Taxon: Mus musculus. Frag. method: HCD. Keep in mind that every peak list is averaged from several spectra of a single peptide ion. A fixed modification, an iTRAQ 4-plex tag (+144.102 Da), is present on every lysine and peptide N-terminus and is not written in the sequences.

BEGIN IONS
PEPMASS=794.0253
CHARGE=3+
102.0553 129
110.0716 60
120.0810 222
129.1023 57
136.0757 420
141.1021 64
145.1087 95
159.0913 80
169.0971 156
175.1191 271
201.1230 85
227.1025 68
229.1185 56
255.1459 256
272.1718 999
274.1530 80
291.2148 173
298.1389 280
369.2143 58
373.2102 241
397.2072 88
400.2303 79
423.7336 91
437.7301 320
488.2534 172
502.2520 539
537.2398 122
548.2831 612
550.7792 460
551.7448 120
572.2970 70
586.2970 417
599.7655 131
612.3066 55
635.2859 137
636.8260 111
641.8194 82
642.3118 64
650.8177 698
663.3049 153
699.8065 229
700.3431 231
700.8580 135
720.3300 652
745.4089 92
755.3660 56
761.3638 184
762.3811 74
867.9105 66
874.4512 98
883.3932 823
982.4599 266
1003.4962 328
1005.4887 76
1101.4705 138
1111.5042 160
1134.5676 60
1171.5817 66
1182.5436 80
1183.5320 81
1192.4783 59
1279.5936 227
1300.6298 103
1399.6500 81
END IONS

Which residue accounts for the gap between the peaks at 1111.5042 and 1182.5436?
A difference of 71.0394 is observed; it matches alanine (A), residue mass 71.0371.

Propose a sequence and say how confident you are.
EVRFS(ph)EEPAEVYGDFEPR [very high]

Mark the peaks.
272.17 is y2 | 883.39 is y7 | 650.82 is b10-H3PO4++ | 720.33 is y6 | 548.28 is y4 | 502.25 is b7-H3PO4++ | 550.78 is b8-H3PO4++ | 136.08 is Y immonium | 586.30 is b9-H3PO4++ | 1003.50 is b7-H3PO4 | 437.73 is b6-H3PO4++ | 298.14 is internal EPA | 175.12 is y1 | 982.46 is y8 | 255.15 is y2-NH3 | 700.34 is b11-H3PO4++ | 699.81 is b10++ | 1279.59 is y11 | 120.08 is F immonium | 761.36 is parent-H3PO4+++ | 1111.50 is y9 | 169.10 is internal PA | 663.30 is y5 | 1101.47 is b7 | 635.29 is b9++ | 599.77 is b8++ | 102.06 is E immonium | 1300.63 is b10-H3PO4 | 874.45 is b6-H3PO4 | 145.11 is whole tag | 745.41 is b5-H3PO4 | 397.21 is internal PAEV | 201.12 is internal EV-CO | 1183.53 is y10 isotope | 274.15 is b1 | 1182.54 is y10 | 227.10 is internal EP | 1171.58 is b9-H3PO4 | 867.91 is b14-H3PO4++ | 141.10 is internal PA-CO | 229.12 is internal EV

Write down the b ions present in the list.
b1, b7, b8, b9 and b10.

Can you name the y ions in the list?
y1, y2, y4, y5, y6, y7, y8, y9, y10 and y11.

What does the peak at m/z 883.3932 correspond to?
You are looking at y7 at m/z 883.3932, which corresponds to the last 7 residues (YGDFEPR), charge 1+.